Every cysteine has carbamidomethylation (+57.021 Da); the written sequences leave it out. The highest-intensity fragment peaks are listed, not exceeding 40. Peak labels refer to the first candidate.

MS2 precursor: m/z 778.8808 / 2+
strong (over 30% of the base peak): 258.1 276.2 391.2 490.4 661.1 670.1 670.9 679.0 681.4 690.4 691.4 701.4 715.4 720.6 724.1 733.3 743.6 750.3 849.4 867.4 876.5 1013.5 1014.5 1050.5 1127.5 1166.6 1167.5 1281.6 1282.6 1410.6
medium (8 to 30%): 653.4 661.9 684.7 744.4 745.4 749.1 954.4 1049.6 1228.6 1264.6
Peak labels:
276.2  y2
391.2  y3
490.4  y4
690.4  y6
876.5  y8
1013.5  y9
1127.5  y10
1228.6  y11
679.0  y12++
743.6  y13++
681.4  b6
867.4  b8
954.4  b9
1166.6  b11
1281.6  b12
1410.6  b13
750.3  b7-H2O
849.4  b8-H2O
1049.6  b10-H2O
1050.5  b10-NH3
1264.6  b12-NH3
653.4  a6
691.4  y6 isotope
1014.5  y9 isotope
1167.5  b11 isotope
1282.6  b12 isotope
Best hit: AEQTNHSVSIVDEK
Estimated probability: 99%
Alternative assignments: none
Chemical formula: C64H105N19O26; Precursor error: -0.5 ppm; Share of listed intensity explained: 67%; Backbone bonds with an ion: 12 of 13; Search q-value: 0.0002; Stretches of unproven order: S7-V8

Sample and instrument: The sample was taken from Trypanosoma cruzi Dm28c. The study looks for protein interactors of the mRNA export factors TcSub2 and TceIF4AIII in Trypanosoma cruzi, to find new parts of the trypanosome mRNA maturation and export machinery. Each bait purification is paired with a wild-type control purification. The sample: strain: Dm28c; genotype: wild type. Enzyme used for proteolysis: trypsin. Tandem mass spectra were obtained on LTQ Orbitrap XL ETD. MS2 resolution: low (0.5 m/z tolerance).